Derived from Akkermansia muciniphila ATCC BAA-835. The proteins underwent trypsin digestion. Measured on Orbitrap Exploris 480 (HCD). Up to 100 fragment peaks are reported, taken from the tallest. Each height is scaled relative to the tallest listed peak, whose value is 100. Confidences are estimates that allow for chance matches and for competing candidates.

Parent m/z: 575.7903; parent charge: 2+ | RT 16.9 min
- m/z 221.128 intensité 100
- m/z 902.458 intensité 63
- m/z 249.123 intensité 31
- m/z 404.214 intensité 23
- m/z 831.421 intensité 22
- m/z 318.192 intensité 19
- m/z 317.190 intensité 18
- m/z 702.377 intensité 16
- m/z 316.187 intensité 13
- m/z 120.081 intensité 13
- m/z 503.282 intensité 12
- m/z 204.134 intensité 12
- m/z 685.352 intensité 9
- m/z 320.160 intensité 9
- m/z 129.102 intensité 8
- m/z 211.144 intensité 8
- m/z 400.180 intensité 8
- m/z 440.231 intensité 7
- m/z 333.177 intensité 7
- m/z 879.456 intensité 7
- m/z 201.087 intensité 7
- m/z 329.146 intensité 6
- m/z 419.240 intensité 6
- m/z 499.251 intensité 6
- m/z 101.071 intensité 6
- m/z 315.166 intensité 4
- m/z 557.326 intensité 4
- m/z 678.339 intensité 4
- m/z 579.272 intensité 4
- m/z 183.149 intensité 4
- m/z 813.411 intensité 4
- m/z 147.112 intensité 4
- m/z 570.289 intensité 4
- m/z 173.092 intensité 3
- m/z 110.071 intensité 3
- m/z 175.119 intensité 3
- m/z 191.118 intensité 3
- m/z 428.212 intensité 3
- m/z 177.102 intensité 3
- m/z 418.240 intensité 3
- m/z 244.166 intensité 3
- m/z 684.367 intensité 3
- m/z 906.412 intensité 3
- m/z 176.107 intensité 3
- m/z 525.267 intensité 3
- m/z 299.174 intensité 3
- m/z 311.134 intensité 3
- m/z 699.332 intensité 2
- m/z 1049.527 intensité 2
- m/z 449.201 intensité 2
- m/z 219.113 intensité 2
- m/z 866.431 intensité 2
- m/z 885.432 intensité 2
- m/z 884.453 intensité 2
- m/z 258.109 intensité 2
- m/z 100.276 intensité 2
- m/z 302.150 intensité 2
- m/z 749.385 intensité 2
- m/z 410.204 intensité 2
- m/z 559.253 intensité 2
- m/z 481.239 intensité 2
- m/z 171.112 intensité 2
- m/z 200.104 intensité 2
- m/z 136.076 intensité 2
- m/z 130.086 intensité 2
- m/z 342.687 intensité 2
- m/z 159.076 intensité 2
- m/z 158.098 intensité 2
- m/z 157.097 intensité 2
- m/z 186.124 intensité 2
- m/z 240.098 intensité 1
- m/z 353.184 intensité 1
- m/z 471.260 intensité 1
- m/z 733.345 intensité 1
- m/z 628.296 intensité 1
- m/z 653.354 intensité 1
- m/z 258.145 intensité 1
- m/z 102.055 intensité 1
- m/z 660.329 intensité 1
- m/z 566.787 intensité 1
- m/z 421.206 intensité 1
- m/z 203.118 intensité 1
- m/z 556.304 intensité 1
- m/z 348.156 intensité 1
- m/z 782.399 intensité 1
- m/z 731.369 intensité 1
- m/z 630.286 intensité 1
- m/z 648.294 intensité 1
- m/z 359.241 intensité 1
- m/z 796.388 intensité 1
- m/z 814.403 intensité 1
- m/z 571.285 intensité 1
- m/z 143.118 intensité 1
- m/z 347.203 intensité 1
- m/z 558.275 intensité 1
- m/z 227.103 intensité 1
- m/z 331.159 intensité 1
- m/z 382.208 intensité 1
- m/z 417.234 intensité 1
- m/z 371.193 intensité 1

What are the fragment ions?
147.112: y1, 204.134: y2, 333.177: y3, 404.214: y4, 503.282: y5, 702.377: y7, 831.421: y8, 902.458: y9, 1049.527: y10, 525.267: y10^2+, 249.123: b2, 320.160: b3, 449.201: b4, 648.294: b6, 129.102: y1-18, 130.086: y1-17, 186.124: y2-18, 315.166: y3-18, 556.304: y6-18, 684.367: y7-18, 685.352: y7-17, 342.687: y7-18^2+, 813.411: y8-18, 884.453: y9-18, 885.432: y9-17, 302.150: b3-18, 559.253: b5-18, 630.286: b6-18, 221.128: a2, 421.206: a4, 566.787: precursor-18^2+, 143.118: AV-28 internal, 171.112: AV internal, 173.092: AE-28 internal, 191.118: FA-28 internal, 200.104: QA internal, 201.087: AE internal, 219.113: FA internal, 240.098: EQ-18 internal, 258.109: EQ internal, 299.174: QAV internal, 311.134: AEQ-18 internal, 329.146: AEQ internal, 348.156: FAE internal, 371.193: AVAE internal, 400.180: AEQA internal, 428.212: EQAV internal, 101.071: immonium Q, 102.055: immonium E, 120.081: immonium F

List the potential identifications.
TFAEQAVAEGK [near certain]

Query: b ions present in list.
b2, b3, b4 and b6.

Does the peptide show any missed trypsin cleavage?
Missed cleavages: none.